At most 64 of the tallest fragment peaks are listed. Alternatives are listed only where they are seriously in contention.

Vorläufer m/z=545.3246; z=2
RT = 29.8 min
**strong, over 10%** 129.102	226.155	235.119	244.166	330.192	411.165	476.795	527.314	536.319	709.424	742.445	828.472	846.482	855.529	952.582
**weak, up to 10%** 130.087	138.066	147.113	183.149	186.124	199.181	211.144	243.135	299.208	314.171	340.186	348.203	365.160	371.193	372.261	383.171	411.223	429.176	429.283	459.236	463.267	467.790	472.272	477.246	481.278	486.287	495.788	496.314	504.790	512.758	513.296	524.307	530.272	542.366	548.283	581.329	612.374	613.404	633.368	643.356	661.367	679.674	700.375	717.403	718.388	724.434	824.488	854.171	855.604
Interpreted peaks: [(536.319, "parent-H2O 2+"), (244.166, "y2"), (235.119, "b2"), (952.582, "y9"), (476.795, "y9 2+"), (828.472, "b8-H2O"), (855.529, "y8"), (129.102, "y1-H2O"), (330.192, "b3-H2O"), (226.155, "y2-H2O"), (742.445, "y7"), (846.482, "b8"), (613.404, "y6"), (186.124, "int. GK"), (411.223, "int. PLEA"), (463.267, "b9-H2O 2+"), (661.367, "b6"), (211.144, "int. PL"), (429.283, "y4"), (183.149, "int. PL-CO"), (340.186, "int. PLE"), (718.388, "b7"), (524.307, "int. PLEAL"), (147.113, "y1"), (472.272, "b9 2+"), (643.356, "b6-H2O"), (467.790, "y9-H2O 2+"), (314.171, "int. LEA"), (542.366, "y5"), (372.261, "y3"), (548.283, "b5"), (581.329, "int. PLEALG"), (299.208, "int. LGK"), (371.193, "int. EALG"), (477.246, "b4"), (633.368, "a6"), (724.434, "y7-H2O"), (700.375, "b7-H2O"), (348.203, "b3"), (530.272, "b5-H2O"), (130.087, "y1-NH3"), (243.135, "int. LE"), (459.236, "b4-H2O")]
Proposed peptide: HPLEALGKPK (99%)
Modified residues: none | Molecular formula: C50H84N14O13 | Measured neutral mass: 1088.635 Da

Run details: The material is from Candida albicans. Sample conditions: strain: SC5314; material: biofilm-derived extracellular vesicles; medium: RPMI 1640 with HEPES; time: 48 h biofilm growth. Protein cleavage by trypsin. These spectra were measured on Q Exactive HF.